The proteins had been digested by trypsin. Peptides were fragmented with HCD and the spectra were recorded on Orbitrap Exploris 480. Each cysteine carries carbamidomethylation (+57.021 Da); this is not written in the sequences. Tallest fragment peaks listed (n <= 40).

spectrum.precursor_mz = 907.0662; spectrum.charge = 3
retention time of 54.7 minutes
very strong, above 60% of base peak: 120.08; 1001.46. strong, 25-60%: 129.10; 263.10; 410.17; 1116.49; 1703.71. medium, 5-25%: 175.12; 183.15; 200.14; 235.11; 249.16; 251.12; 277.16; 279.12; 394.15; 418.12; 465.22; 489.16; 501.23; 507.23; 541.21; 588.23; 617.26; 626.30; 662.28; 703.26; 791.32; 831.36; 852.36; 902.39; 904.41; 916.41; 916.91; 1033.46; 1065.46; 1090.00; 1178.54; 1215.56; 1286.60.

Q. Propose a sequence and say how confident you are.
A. {"FDFMLYAKPCCAVDPIENEEDR": "99%"}

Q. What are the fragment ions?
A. y8 1001.46; imm F 120.08; b3 410.17; b2 263.10; y9 1116.49; y14 1703.71; y6 791.32; int(PCCAVD) 703.26; y1 175.12; y5 662.28; a2 235.11; int(AK) 200.14; y14^2 852.36; int(DFM) 394.15; y15^2 13C 916.91; y8^2 501.23; y10 1215.56; int(FM) 279.12; y15^2 916.41; y7 904.41; y17^2 1033.46; int(DFML) 507.23; int(PCCA) 489.16; int(FM-CO) 251.12; int(PCC) 418.12; y18^2 1090.00; b4 541.21; int(PCCAV) 588.23; int(LY) 277.16; y11 1286.60; int(LY-CO) 249.16

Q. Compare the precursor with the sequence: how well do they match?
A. Theoretical m/z = 907.0661, thus error = +0.1 ppm.

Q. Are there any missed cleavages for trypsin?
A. None.

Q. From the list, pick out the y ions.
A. y1, y5, y6, y7, y8, y9, y10, y11, y14, y15, y17 and y18.